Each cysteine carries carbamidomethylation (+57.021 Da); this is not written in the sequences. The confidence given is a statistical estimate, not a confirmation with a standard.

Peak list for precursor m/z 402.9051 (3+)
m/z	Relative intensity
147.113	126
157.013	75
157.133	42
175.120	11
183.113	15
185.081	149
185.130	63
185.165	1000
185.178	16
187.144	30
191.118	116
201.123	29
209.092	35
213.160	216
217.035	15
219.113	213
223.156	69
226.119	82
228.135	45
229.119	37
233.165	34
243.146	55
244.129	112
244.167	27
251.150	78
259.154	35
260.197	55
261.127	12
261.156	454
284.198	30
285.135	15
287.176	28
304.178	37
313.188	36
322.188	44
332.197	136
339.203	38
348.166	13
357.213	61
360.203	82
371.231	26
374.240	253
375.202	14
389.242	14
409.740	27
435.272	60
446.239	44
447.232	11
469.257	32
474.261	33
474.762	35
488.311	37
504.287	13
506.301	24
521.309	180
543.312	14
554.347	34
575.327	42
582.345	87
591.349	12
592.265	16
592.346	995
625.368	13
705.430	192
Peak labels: 147.113 [y1], 260.197 [y2], 389.242 [y3], 488.311 [y4], 625.368 [y5], 313.188 [y5^2+], 251.150 [b2], 322.188 [b3], 435.272 [b4], 582.345 [b5], 360.203 [b6^2+], 409.740 [b7^2+], 474.261 [b8^2+], 371.231 [y3-H2O], 304.178 [b3-H2O], 223.156 [a2], 554.347 [a5], 474.762 [b8^2+ isotope]
Top hit: HLALFHVELK (fairly confident, 90%)
Modified residues: none | Monoisotopic mass: 1205.6921 Da | Matched intensity: 15% | Bonds covered: 8 of 9 | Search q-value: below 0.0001 | Source protein: Uncharacterized protein (B9G79_17355, A0A1Z3NCP3) | Residues: 48-57 | Protein's organism: Bdellovibrio bacteriovorus | Neutral mass: 1205.693 Da
Probable second peptide in the scan: VIAFLNK (2+, m/z 402.75): 213.160 [b2], 261.156 [y2], 284.198 [b3], 374.240 [y3], 521.309 [y4], 592.346 [y5], 705.430 [y6]

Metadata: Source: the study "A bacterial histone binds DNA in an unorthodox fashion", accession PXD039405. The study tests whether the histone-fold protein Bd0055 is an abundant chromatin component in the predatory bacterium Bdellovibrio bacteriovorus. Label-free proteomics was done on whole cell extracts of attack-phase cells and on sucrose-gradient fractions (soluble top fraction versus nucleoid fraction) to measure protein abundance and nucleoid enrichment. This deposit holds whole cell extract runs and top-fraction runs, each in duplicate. The sample: organism: Bdellovibrio bacteriovorus; material: cells; extract: whole cell extract; method: Q Exactive, HCD, 120 min gradient. Digestion: trypsin. Peptides were fragmented with HCD.